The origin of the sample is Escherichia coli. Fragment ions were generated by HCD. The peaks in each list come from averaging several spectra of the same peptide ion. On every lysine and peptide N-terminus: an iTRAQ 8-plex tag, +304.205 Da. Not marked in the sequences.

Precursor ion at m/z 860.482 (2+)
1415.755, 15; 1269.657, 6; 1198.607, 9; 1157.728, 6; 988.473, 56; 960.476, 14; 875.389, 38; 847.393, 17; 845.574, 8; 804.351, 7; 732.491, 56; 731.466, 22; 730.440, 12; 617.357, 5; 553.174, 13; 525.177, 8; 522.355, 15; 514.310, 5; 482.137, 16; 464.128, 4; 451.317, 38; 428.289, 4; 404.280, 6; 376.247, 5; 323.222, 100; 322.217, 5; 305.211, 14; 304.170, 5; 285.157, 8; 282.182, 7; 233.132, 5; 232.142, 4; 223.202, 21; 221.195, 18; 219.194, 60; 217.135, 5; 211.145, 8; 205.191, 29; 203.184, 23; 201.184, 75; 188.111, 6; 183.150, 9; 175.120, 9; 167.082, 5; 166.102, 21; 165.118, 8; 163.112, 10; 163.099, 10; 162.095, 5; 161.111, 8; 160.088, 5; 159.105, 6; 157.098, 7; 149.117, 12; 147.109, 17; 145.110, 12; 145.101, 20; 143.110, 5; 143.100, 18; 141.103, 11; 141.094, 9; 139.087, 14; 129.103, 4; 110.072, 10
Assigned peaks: 282.182 = ALP internal; 305.211 = intact tag; 451.317 = y1; 522.355 = y2; 732.491 = y4; 804.351 = b5; 845.574 = y5; 847.393 = a6; 875.389 = b6; 960.476 = a7; 988.473 = b7; 1157.728 = y9; 1198.607 = b9; 1269.657 = b10
Best match: C(+39.99)DGPSALPLAK (confidence 0.99)
Modifications: cyclised carbamidomethylation on C1 | Cleavages seen: 6 of 10 | Source protein: 2-dehydro-3-deoxyphosphooctonate aldolase (kdsA, P0A715) | Protein's organism: Escherichia coli | Stretches of unproven order: C1-D2, G3-S5, P8-L9